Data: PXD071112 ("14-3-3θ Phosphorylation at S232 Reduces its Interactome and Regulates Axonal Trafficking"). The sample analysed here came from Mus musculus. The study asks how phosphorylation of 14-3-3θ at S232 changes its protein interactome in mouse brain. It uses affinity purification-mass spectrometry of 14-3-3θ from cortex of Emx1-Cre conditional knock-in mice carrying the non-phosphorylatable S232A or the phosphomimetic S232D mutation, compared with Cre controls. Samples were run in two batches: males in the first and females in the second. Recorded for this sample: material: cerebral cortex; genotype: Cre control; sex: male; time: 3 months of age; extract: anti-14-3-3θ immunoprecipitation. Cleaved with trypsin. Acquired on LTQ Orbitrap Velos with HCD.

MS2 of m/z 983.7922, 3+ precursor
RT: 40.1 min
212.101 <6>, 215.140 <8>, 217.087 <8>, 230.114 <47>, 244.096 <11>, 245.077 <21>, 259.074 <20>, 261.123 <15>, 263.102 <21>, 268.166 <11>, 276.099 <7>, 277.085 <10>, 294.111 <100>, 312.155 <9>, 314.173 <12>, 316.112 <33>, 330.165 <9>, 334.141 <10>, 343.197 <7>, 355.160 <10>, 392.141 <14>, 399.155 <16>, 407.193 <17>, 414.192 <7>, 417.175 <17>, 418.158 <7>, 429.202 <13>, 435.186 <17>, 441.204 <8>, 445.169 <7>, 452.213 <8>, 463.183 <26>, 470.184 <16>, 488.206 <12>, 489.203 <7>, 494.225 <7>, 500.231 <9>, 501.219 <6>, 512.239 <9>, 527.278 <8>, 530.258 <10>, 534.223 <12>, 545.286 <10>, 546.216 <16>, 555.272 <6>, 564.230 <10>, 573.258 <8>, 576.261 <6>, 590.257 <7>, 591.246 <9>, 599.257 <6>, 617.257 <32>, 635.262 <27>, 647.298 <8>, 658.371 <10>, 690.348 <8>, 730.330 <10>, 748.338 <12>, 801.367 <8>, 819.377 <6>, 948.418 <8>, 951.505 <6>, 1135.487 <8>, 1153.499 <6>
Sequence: TAFDEAIAELDTLNEDSYKDSTLIM(+15.99)Q (very likely)
PTMs: oxidation on M25
Error: +2.1 ppm
Bonds covered: 8 of 25
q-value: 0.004
Specificity: one end was not made by the enzyme
Explained peaks: 230.114 (y2-CH4SO+) | 276.099 (y2-H2O+) | 277.085 (y2-NH3+) | 294.111 (y2+) | 312.155 (internal-LDT-H2O) | 316.112 (internal-DEA) | 330.165 (internal-LDT) | 343.197 (y3-CH4SO+) | 392.141 (internal-FDE) | 407.193 (y3+) | 417.175 (b4-H2O+) | 435.186 (b4+) | 546.216 (b5-H2O+) | 564.230 (b5+) | 617.257 (b6-H2O+) | 635.262 (b6+) | 690.348 (y6-H2O+) | 730.330 (b7-H2O+) | 748.338 (b7+) | 801.367 (b8-H2O+) | 819.377 (b8+) | 948.418 (b9+)